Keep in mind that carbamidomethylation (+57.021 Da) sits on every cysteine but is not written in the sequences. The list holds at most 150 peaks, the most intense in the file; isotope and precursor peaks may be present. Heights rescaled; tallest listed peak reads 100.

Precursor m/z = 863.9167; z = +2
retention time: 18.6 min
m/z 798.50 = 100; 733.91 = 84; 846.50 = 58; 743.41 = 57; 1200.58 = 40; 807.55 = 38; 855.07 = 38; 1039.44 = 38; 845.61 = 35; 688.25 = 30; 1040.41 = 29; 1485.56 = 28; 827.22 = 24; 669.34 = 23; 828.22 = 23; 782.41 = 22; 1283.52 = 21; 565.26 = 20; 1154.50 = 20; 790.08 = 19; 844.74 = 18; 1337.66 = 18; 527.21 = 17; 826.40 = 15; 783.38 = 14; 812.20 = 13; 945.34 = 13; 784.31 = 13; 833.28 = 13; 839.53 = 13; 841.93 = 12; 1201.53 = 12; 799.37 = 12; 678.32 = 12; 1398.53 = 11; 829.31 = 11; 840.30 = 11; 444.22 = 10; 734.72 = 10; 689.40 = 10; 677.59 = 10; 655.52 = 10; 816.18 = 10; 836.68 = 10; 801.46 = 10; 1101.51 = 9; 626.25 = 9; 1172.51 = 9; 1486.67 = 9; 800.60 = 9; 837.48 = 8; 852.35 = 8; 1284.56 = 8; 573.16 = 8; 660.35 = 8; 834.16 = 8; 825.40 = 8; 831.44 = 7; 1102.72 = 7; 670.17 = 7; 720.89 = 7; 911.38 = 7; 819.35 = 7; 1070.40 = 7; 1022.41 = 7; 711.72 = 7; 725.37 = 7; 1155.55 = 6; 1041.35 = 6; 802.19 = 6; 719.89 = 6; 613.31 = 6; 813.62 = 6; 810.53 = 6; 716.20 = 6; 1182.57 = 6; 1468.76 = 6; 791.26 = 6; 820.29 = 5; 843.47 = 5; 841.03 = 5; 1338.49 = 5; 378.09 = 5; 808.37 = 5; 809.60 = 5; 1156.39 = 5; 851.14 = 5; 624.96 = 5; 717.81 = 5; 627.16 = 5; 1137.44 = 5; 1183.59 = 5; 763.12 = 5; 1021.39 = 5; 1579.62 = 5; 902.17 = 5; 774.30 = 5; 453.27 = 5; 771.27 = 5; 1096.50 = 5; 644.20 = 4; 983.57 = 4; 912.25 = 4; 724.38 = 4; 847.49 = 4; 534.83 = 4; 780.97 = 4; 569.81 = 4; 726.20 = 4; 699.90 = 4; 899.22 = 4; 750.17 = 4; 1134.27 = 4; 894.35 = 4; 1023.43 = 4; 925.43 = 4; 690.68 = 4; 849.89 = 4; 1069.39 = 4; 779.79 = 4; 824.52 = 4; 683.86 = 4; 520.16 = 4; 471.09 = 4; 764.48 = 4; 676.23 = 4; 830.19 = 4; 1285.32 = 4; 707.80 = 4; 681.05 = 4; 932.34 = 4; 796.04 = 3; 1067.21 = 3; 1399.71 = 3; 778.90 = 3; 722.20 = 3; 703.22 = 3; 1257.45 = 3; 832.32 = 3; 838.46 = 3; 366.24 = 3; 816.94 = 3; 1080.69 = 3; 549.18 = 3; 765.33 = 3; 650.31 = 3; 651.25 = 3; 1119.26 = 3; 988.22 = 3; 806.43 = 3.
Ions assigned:
b4	444.22
y4	527.21
b5	573.16
y5	626.25
y5 iso1	627.16
b11 2+	669.34
b6	688.25
b6 iso1	689.40
b12 2+	733.91
y12 2+	743.41
y6	782.41
y6 iso1	783.38
b13 2+ or y13-H2O 2+	798.50
y13 2+	807.55
b7	816.18
prec-H2O 2+	855.07
y7-NH3	894.35
y7	911.38
y7 iso1	912.25
b8	945.34
y8-NH3	1022.41
y8-NH3 iso1	1023.43
y8	1039.44
y8 iso1	1040.41
b9	1101.51
y9-NH3	1137.44
y9	1154.50
y9 iso1	1155.55
a10	1172.51
b10-H2O	1182.57
b10	1200.58
b10 iso1	1201.53
y10	1283.52
y10 iso1	1284.56
b11	1337.66
b11 iso1	1338.49
y11	1398.53
y11 iso1	1399.71
y12	1485.56
y12 iso1	1486.67
ID: LKSDEDQERVHEEL
Est. probability: 99%
PTMs: none | Calculated monoisotopic mass: 1725.8170 Da | Error: +1.1 ppm | Share of listed intensity explained: 50% | Bond coverage: 12 of 13 | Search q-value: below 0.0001 | Protein match: Peptidyl-prolyl cis-trans isomerase FKBP10 (Fkbp10, Q61576) | Protein positions: 568-581 | Taxon: Mus musculus | Measured neutral mass: 1725.819 Da | Stretches of unproven order: E13-L14

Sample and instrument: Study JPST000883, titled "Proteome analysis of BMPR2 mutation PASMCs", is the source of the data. The biological source of the sample is Mus musculus. Conditions of this sample: material: pulmonary artery smooth muscle cells; treatment: hypoxia. The digestion used trypsin. The instrument in this experiment was Orbitrap Fusion ETD. Expect fragment mass errors of up to 0.5 m/z.